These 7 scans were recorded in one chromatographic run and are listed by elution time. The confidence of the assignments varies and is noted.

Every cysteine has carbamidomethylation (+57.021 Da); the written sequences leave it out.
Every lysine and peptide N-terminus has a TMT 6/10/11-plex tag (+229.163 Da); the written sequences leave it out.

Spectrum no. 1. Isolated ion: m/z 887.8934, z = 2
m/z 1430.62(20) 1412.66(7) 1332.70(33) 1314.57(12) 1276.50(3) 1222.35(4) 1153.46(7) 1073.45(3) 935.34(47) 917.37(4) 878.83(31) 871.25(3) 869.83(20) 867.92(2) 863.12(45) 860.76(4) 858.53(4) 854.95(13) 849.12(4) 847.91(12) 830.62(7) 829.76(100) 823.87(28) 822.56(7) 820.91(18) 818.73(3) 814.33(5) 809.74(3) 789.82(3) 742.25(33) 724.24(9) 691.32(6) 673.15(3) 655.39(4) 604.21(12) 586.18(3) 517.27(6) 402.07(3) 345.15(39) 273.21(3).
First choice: N[+0.9840]GPSSS[+79.9663]PFSSPASSR
Confidence: likely
Labelled peaks:
- 345.15: b1
- 517.27: y5
- 604.21: y6
- 655.39: b5-H2O
- 691.32: y7
- 742.25: b6-H3PO4
- 878.83: p-H2O++
- 917.37: y9-H2O
- 935.34: y9
- 1073.45: b9-H3PO4
- 1153.46: b9-H2O
- 1276.50: y12
- 1332.70: y14-H3PO4
- 1412.66: y14-H2O
- 1430.62: y14

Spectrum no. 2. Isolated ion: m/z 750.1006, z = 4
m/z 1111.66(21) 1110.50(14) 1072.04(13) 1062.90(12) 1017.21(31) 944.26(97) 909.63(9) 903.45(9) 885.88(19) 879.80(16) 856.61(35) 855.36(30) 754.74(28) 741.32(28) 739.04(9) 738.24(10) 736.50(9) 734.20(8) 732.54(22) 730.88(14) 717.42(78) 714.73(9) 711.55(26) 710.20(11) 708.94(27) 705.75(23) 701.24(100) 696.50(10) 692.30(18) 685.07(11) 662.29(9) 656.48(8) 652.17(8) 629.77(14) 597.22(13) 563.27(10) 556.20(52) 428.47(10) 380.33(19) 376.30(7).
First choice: S[+79.9663]PS[+79.9663]PPTQHTGQPPGQPSAPSQLSAPR with an M+1 precursor
Confidence: possible
Labelled peaks:
- 556.20: y11++
- 563.27: b3-H3PO4
- 736.50: y15-H2O++
- 855.36: y8
- 944.26: b15++
- 1110.50: y11

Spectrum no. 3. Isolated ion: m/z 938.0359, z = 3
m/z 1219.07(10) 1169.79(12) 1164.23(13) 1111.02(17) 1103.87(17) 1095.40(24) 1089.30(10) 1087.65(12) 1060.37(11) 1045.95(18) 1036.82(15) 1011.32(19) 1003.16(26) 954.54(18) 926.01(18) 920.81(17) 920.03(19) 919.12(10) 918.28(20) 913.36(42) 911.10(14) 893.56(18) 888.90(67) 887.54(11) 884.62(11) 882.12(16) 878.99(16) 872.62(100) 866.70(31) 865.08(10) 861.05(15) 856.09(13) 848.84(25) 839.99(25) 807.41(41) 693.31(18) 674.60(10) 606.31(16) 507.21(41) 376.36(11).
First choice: RVDS[+79.9663]DS[+79.9663]DS[+79.9663]DSEDDINSVMK
Confidence: possible
Could also be: RVDS[+79.9663]DS[+79.9663]DSDS[+79.9663]EDDINSVMK, unlikely; RVDS[+79.9663]DSDS[+79.9663]DS[+79.9663]EDDINSVMK, unlikely; RVDSDS[+79.9663]DS[+79.9663]DS[+79.9663]EDDINSVMK, unlikely
The doubt is over which residue is modified.
Labelled peaks (top candidate):
- 507.21: y2
- 606.31: y3
- 693.31: y4
- 807.41: y5
- 888.90: b12++
- 954.54: b14-H3PO4++
- 1003.16: b14++
- 1011.32: b15-H3PO4++
- 1060.37: b15++
- 1103.87: b16++
- 1164.23: y17++ or b7
- 1169.79: b18-H3PO4++
- 1219.07: b18++

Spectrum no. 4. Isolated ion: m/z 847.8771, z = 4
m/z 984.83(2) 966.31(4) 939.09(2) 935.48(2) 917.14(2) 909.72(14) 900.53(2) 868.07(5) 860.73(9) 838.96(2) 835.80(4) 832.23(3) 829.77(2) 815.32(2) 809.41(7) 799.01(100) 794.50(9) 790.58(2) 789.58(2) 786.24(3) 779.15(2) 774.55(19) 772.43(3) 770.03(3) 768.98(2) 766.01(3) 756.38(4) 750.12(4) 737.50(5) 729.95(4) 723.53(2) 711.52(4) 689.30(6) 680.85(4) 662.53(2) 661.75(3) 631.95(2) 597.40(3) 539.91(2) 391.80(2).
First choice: RVIS[+79.9663]DS[+79.9663]ES[+79.9663]DIGGS[+79.9663]DVEFKPDTK
Confidence: probable
Chemical formula: C124[13C]12H225N30[15N]3O58P4
Monoisotopic mass: 3387.4935 Da
Labelled peaks:
- 391.80: b5-H3PO4++
- 539.91: b7-H3PO4++
- 597.40: y6++
- 680.85: b9-H3PO4++
- 689.30: y4
- 711.52: y8++
- 729.95: b9++
- 766.01: b11-H3PO4++
- 794.50: b12-H3PO4++
- 832.23: y11-H3PO4++
- 860.73: y12-H3PO4++
- 909.72: y12++

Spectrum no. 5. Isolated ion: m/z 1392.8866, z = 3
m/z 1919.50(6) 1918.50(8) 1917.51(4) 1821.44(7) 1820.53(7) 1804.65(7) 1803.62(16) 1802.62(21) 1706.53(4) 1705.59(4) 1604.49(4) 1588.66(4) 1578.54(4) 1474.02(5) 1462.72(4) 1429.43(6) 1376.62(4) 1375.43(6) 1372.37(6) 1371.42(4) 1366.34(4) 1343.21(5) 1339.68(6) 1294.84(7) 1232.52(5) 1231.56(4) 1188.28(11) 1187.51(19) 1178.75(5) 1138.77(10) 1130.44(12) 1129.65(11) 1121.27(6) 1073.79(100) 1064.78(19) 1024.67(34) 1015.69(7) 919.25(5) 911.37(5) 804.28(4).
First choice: FSEMM[+15.9949]NNMGGDEDVDLPEVDGADDDSQDS[+79.9663]DDEK with an M+1 precursor
Confidence: unlikely
Could also be: FSEM[+15.9949]MNNMGGDEDVDLPEVDGADDDSQDS[+79.9663]DDEK with an M+1 precursor, unlikely; FSEMMNNM[+15.9949]GGDEDVDLPEVDGADDDSQDS[+79.9663]DDEK with an M+1 precursor, unlikely; FSEMMNNM[+15.9949]GGDEDVDLPEVDGADDDS[+79.9663]QDSDDEK with an M+1 precursor, unlikely
The doubt is over which residue is modified.
Labelled peaks (top candidate):
- 919.25: y6-H3PO4
- 1024.67: y16++
- 1073.79: y17++
- 1130.44: y18++
- 1138.77: y19-H3PO4++
- 1187.51: y19++
- 1232.52: y8
- 1588.66: b12
- 1705.59: y13
- 1706.53: y13 M+1
- 1802.62: b14
- 1803.62: b14 M+1
- 1820.53: y14
- 1821.44: y14 M+1
- 1917.51: b15

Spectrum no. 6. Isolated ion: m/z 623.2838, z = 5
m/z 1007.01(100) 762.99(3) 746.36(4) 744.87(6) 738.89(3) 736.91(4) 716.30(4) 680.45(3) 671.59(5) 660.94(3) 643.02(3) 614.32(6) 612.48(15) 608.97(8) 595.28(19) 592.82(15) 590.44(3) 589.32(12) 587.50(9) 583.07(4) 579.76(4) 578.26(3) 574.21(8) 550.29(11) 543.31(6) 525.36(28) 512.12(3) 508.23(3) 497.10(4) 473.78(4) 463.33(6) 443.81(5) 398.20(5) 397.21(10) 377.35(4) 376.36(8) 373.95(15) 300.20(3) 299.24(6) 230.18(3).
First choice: VEEESTGDPFGFDSDDES[+79.9663]LPVSSK with an M+1 precursor
Confidence: possible
Could also be: VEEESTGDPFGFDS[+79.9663]DDESLPVSSK with an M+1 precursor, unlikely; VEEES[+79.9663]TGDPFGFDSDDESLPVSSK with an M+1 precursor, unlikely
The doubt is over which residue is modified.
Labelled peaks (top candidate):
- 373.95: y5++
- 376.36: y1
- 463.33: y2
- 550.29: y3
- 587.50: b3 or b9++
- 716.30: b4
- 736.91: y11++
- 746.36: y5
- 762.99: b12++

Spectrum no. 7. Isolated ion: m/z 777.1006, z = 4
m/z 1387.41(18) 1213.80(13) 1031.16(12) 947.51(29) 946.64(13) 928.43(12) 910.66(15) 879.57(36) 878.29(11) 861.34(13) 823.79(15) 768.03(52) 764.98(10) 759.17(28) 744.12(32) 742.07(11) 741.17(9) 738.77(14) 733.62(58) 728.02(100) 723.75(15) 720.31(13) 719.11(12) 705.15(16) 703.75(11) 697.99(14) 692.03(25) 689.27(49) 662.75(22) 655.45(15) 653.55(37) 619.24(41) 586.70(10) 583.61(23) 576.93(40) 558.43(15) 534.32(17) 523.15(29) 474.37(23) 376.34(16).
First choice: DEPPPLS[+79.9663]PAPLT[+79.9663]PAT[+79.9663]PSSLDPFFSR
Confidence: possible
Could also be: DEPPPLS[+79.9663]PAPLTPAT[+79.9663]PSS[+79.9663]LDPFFSR, unlikely; DEPPPLS[+79.9663]PAPLTPAT[+79.9663]PS[+79.9663]SLDPFFSR, unlikely
The doubt is over which residue is modified.
Labelled peaks (top candidate):
- 474.37: b2
- 576.93: y10++
- 653.55: y5
- 878.29: b14-H2O++ or b6
- 928.43: b15-H3PO4++
- 1031.16: y18++
- 1213.80: b9

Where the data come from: The biological source of the sample is Homo sapiens. The sample: strain: HEK293T; material: cells; extract: phosphopeptide enrichment (Fe-NTA); fraction: 4. The enzyme used for digestion was trypsin. Fragmentation by CID; spectra measured on Orbitrap Fusion Lumos. Expect fragment mass errors of up to 0.5 m/z.